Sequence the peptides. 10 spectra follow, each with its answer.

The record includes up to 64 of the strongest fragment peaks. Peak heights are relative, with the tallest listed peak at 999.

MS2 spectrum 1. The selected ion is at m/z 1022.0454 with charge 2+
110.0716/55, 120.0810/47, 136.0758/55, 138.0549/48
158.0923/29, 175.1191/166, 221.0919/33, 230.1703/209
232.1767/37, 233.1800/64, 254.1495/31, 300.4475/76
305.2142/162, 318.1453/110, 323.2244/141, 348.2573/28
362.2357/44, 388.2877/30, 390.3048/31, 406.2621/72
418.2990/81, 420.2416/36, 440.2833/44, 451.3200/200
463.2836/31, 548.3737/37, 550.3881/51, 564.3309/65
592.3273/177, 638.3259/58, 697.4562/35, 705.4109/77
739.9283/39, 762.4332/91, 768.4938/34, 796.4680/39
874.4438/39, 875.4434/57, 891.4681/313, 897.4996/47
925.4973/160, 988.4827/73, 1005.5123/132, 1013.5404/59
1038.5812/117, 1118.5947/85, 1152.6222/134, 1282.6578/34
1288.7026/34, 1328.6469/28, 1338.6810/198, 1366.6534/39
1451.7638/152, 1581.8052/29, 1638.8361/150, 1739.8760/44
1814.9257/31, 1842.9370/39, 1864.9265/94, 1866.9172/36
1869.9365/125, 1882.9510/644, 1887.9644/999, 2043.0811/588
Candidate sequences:
1) (tmtpro)-TGELGYLNPGVFTQSR: 0.99
Peak assignments: Imm-F (120.0810); Imm-Y (136.0758); y1-17 (158.0923); y1 (175.1191); internal PGV (254.1495); tag ion (305.2142); b1 (406.2621); b2 (463.2836); a3 (564.3309); b3 (592.3273); y5 (638.3259); b4 (705.4109); b5 (762.4332); y8-17 (874.4438); y8 (891.4681); a6 (897.4996); b6 (925.4973); y9-17 (988.4827); y9 (1005.5123); precursor-17^2 (1013.5404); b7 (1038.5812); y10 (1118.5947); b8 (1152.6222); y12 (1338.6810); y13 (1451.7638); precursor (2043.0811)

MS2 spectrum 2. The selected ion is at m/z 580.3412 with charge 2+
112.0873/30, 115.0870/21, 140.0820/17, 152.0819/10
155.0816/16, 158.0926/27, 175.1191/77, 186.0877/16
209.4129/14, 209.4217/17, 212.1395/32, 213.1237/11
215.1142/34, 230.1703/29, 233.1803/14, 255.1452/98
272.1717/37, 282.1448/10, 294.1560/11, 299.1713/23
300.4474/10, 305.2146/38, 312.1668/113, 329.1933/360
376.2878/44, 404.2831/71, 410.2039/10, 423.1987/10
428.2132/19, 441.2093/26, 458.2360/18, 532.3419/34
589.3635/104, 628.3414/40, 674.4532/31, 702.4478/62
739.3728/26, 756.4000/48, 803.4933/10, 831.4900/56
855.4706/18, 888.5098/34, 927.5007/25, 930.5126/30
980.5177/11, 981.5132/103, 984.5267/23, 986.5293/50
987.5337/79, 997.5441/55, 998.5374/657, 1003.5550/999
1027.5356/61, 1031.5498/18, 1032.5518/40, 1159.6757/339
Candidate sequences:
1) (tmtpro)-VQGLEGPR: 0.99
Peak assignments: Imm-R-17 (112.0873); y1-17 (158.0926); y1 (175.1191); y2-17 (255.1452); y2 (272.1717); internal QGL (299.1713); tag ion (305.2146); y3-17 (312.1668); y3 (329.1933); a1 (376.2878); b1 (404.2831); internal QGLE (428.2132); y4-17 (441.2093); y4 (458.2360); b2 (532.3419); b3 (589.3635); y6 (628.3414); a4 (674.4532); b4 (702.4478); y7-17 (739.3728); y7 (756.4000); a5 (803.4933); b5 (831.4900); b6 (888.5098); precursor (1159.6757)

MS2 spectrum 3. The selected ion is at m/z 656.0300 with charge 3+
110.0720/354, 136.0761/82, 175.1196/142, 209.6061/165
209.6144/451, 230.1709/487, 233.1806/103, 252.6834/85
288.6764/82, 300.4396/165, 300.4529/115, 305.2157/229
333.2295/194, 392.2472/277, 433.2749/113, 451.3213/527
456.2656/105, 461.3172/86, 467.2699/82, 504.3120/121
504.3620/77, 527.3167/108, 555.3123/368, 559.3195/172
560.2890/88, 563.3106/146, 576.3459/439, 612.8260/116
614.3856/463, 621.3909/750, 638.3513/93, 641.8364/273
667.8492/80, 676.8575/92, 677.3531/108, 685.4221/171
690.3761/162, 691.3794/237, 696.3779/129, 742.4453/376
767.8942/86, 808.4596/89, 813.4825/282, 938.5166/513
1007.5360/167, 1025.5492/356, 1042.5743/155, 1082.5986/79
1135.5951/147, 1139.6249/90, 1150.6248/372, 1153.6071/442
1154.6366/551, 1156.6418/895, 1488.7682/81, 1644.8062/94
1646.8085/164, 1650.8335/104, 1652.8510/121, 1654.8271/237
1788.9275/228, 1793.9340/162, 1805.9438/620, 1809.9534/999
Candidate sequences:
1) (tmtpro)-RDPAGHSQAGAYK(tmtpro): 0.99
Peak assignments: Imm-H (110.0720); Imm-Y (136.0761); b2^2 (288.6764); tag ion (305.2157); y1 (451.3213); b1 (461.3172); b2-17 (559.3195); b2 (576.3459); b9^2 (612.8260); y2 (614.3856); b11-18^2 (667.8492); b11^2 (676.8575); b11^2 isotope (677.3531); y3 (685.4221); y4 (742.4453); y5 (813.4825); b6 (938.5166); b7-18 (1007.5360); b7 (1025.5492); b8-18 (1135.5951); b8 (1153.6071)

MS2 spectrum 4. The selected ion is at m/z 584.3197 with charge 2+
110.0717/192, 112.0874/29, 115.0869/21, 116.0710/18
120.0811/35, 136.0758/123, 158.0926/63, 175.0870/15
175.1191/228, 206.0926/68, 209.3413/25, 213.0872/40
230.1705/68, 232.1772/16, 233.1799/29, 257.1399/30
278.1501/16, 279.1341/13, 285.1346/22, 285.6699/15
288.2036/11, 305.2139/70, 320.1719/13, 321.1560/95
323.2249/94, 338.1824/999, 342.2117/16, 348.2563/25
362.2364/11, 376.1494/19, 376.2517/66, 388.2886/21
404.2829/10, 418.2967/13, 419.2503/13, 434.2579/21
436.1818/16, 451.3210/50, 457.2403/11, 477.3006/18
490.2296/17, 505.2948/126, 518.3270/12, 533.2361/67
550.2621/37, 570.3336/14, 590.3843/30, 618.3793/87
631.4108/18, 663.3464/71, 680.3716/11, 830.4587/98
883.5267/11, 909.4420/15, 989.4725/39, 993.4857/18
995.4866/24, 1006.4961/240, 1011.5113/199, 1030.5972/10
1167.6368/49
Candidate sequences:
1) (tmtpro)-AELPDYR: 0.95
Peak assignments: Imm-R-17 (112.0874); Imm-Y (136.0758); y1-17 (158.0926); y1 (175.1191); internal PD (213.0872); tag ion (305.2139); y2-18 (320.1719); y2-17 (321.1560); y2 (338.1824); a1 (348.2563); internal PDY (376.1494); b1 (376.2517); y3-17 (436.1818); a2 (477.3006); b2 (505.2948); y4-17 (533.2361); y4 (550.2621); a3 (590.3843); b3 (618.3793); y5 (663.3464); b5 (830.4587); precursor (1167.6368)

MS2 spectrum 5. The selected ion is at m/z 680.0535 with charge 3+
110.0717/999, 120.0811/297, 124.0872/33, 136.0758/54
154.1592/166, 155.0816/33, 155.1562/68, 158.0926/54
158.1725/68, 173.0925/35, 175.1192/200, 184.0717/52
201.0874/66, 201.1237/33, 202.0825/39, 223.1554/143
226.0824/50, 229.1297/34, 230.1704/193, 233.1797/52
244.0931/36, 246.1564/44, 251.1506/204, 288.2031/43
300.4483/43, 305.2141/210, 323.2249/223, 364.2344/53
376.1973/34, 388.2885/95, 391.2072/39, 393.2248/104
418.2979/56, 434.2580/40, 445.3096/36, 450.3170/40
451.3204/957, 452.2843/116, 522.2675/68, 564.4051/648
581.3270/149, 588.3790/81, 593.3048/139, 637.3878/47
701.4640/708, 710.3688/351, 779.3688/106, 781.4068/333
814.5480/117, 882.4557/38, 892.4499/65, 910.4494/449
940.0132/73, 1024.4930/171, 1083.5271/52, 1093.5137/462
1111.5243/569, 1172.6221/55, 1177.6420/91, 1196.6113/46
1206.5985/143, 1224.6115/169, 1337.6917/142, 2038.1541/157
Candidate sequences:
1) (tmtpro)-FEEAENSLLHLK(tmtpro): 0.99
Peak assignments: Imm-H (110.0717); Imm-F (120.0811); internal EA-28 (173.0925); internal NS-18 (184.0717); internal EA (201.0874); internal SL (201.1237); internal NS (202.0825); internal LH-28 (223.1554); internal EN-18 (226.0824); internal EN (244.0931); internal LH (251.1506); tag ion (305.2141); internal LLH (364.2344); y1 (451.3204); b1 (452.2843); y2 (564.4051); b2 (581.3270); y3 (701.4640); b3 (710.3688); b4 (781.4068); y4 (814.5480); a5 (882.4557); b5 (910.4494); b6 (1024.4930); a7 (1083.5271); b7-18 (1093.5137); b7 (1111.5243); a8 (1196.6113); b8-18 (1206.5985); b8 (1224.6115); b9 (1337.6917); precursor (2038.1541)

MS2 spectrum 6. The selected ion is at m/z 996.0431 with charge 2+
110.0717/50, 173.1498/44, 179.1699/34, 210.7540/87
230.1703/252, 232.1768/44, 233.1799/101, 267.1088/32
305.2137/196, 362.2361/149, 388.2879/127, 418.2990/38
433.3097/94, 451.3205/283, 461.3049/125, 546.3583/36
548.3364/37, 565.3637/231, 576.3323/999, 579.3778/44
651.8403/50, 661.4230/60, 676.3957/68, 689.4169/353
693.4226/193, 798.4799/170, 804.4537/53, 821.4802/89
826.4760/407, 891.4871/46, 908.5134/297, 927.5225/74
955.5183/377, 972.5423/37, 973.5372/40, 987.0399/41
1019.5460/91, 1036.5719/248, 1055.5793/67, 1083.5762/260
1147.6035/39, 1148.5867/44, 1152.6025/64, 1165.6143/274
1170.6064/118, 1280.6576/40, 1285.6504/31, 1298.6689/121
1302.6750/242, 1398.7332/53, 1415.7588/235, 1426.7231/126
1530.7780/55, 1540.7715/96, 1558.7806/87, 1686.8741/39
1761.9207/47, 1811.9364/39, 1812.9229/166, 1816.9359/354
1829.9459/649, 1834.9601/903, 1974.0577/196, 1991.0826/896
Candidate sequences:
1) (tmtpro)-GVDLHEQSQQNK(tmtpro): 0.99
Peak assignments: Imm-H (110.0717); internal HE (267.1088); tag ion (305.2137); b1 (362.2361); a2 (433.3097); y1 (451.3205); b2 (461.3049); a3 (548.3364); y2 (565.3637); b3 (576.3323); y8^2 (651.8403); a4 (661.4230); y3-17 (676.3957); b4 (689.4169); y3 (693.4226); a5 (798.4799); y4-17 (804.4537); y4 (821.4802); b5 (826.4760); y5-17 (891.4871); y5 (908.5134); a6 (927.5225); b6 (955.5183); precursor-18^2 (987.0399); y6-17 (1019.5460); y6 (1036.5719); a7 (1055.5793); b7 (1083.5762); y7-18 (1147.6035); y7-17 (1148.5867); b8-18 (1152.6025); y7 (1165.6143); b8 (1170.6064); b9-18 (1280.6576); y8-17 (1285.6504); b9 (1298.6689); y8 (1302.6750); y9-17 (1398.7332); y9 (1415.7588); b10 (1426.7231); y10 (1530.7780); b11 (1540.7715); precursor (1991.0826)

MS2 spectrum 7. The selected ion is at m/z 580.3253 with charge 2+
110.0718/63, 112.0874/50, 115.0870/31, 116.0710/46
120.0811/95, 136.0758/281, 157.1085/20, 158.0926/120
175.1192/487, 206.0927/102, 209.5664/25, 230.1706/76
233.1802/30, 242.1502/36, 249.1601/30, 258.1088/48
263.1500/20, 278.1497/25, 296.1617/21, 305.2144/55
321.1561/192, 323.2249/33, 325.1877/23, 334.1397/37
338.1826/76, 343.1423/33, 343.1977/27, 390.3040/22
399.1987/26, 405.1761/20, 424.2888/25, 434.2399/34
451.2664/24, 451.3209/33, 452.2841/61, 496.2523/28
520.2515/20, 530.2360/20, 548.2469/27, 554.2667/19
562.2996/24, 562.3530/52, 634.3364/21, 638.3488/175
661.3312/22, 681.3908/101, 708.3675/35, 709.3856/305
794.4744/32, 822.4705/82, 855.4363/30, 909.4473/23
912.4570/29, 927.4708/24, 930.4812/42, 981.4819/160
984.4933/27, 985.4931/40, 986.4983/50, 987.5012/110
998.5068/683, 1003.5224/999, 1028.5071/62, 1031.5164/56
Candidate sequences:
1) (tmtpro)-FEGAIYR: 0.90
Peak assignments: Imm-R-17 (112.0874); Imm-F (120.0811); Imm-Y (136.0758); y1-18 (157.1085); y1-17 (158.0926); y1 (175.1192); internal GAI (242.1502); internal EGA (258.1088); tag ion (305.2144); y2-17 (321.1561); y2 (338.1826); a1 (424.2888); y3-17 (434.2399); y3 (451.2664); b1 (452.2841); y5-17 (562.2996); b3 (638.3488); a4 (681.3908); y6 (708.3675); b4 (709.3856); a5 (794.4744); b5 (822.4705)

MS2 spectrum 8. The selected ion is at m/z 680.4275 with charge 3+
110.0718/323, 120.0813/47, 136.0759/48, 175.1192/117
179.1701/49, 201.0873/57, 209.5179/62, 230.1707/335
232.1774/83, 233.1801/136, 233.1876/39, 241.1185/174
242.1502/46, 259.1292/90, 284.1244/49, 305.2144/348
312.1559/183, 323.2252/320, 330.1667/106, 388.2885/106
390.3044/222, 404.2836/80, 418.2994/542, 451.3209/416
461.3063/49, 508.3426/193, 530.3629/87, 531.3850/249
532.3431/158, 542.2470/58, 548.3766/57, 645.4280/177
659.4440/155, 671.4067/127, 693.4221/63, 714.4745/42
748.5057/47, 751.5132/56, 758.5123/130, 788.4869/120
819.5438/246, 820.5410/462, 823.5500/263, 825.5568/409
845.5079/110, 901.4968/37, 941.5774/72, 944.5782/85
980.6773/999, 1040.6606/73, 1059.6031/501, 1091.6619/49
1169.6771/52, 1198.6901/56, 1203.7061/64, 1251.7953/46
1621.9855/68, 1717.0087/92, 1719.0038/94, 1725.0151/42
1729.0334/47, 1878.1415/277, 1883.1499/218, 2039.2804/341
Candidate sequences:
1) (tmtpro)-ILQEGVDPK(tmtpro)K(tmtpro): 0.99
Peak assignments: tag ion (305.2144); internal VDP (312.1559); a1 (390.3044); b1 (418.2994); y1 (451.3209); b2 (531.3850); b3 (659.4440); b4 (788.4869); b5 (845.5079); b6 (944.5782); y3 (980.6773); b7 (1059.6031); y6 (1251.7953); y9 (1621.9855); precursor (2039.2804)

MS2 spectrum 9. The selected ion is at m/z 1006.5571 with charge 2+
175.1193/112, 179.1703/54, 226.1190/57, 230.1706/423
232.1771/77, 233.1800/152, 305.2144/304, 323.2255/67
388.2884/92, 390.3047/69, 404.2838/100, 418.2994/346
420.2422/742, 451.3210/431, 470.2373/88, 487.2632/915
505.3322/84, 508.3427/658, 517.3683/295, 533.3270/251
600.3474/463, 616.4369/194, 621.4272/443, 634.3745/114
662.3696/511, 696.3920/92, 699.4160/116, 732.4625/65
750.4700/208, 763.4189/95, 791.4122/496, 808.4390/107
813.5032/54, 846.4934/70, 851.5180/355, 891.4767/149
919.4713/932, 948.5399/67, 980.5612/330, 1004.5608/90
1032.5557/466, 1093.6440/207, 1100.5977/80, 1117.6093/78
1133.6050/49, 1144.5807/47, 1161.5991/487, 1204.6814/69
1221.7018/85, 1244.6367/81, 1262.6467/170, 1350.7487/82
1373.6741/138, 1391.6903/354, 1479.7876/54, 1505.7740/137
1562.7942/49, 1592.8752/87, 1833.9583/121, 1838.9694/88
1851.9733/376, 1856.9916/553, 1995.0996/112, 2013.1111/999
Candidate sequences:
1) (tmtpro)-DLEEQIETELGK(tmtpro): 0.99
Peak assignments: tag ion (305.2144); b1 (420.2422); y1 (451.3210); a2 (505.3322); y2 (508.3427); b2 (533.3270); y3 (621.4272); a3 (634.3745); b3 (662.3696); y4-18 (732.4625); y4 (750.4700); a4 (763.4189); b4 (791.4122); y5 (851.5180); a5 (891.4767); b5 (919.4713); y6 (980.5612); a6 (1004.5608); b6 (1032.5557); y7 (1093.6440); a7 (1133.6050); b7-17 (1144.5807); b7 (1161.5991); y8-17 (1204.6814); y8 (1221.7018); b8-18 (1244.6367); b8 (1262.6467); y9 (1350.7487); b9-18 (1373.6741); b9 (1391.6903); y10 (1479.7876); y11 (1592.8752)

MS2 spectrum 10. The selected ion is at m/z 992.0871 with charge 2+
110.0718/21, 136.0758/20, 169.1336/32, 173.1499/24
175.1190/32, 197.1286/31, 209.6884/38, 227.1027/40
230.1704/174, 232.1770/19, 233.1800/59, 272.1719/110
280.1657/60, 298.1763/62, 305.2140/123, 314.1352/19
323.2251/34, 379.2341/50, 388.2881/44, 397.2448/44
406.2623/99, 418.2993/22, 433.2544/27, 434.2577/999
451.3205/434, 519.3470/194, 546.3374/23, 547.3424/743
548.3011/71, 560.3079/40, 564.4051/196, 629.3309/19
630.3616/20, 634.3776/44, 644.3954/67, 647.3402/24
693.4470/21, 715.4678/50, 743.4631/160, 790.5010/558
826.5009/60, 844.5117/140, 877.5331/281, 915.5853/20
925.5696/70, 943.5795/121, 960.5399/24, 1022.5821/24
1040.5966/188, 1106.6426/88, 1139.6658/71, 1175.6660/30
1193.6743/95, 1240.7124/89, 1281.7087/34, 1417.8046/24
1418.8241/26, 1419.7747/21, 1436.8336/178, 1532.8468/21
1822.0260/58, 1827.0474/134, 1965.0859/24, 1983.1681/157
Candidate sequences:
1) (tmtpro)-EIPVTVYSPEIK(tmtpro): 0.99
Peak assignments: Imm-Y (136.0758); internal PV-28 (169.1336); internal PV (197.1286); internal PE (227.1027); internal PVT-18 (280.1657); internal PVT (298.1763); tag ion (305.2140); internal SPE (314.1352); internal PVTV (397.2448); a1 (406.2623); b1 (434.2577); y1 (451.3205); a2 (519.3470); b2 (547.3424); internal PVTVY (560.3079); y2 (564.4051); b3 (644.3954); internal PVTVYS (647.3402); y3 (693.4470); a4 (715.4678); b4 (743.4631); y4 (790.5010); b5-18 (826.5009); b5 (844.5117); y5 (877.5331); a6 (915.5853); b6-18 (925.5696); b6 (943.5795); y6-18 (1022.5821); y6 (1040.5966); b7 (1106.6426); y7 (1139.6658); b8-18 (1175.6660); b8 (1193.6743); y8 (1240.7124); y10-18 (1418.8241); b10 (1419.7747); y10 (1436.8336); b11 (1532.8468); precursor (1983.1681)

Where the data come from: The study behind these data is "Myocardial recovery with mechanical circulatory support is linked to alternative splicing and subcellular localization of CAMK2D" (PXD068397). Taxonomy: Homo sapiens. The study seeks molecular signatures of myocardial recovery (reverse remodeling) after left ventricular assist device support in heart failure. Paired pre- and post-LVAD myocardial samples from responders and non-responders, plus non-failing control hearts, were profiled by RNA-seq and TMT proteomics and phosphoproteomics, with follow-up in rodent cardiomyocytes and engineered heart tissues. Protease: trypsin. The spectra were recorded on Q Exactive HF-X. The software merged each recognised isotope cluster into one peak at charge 1.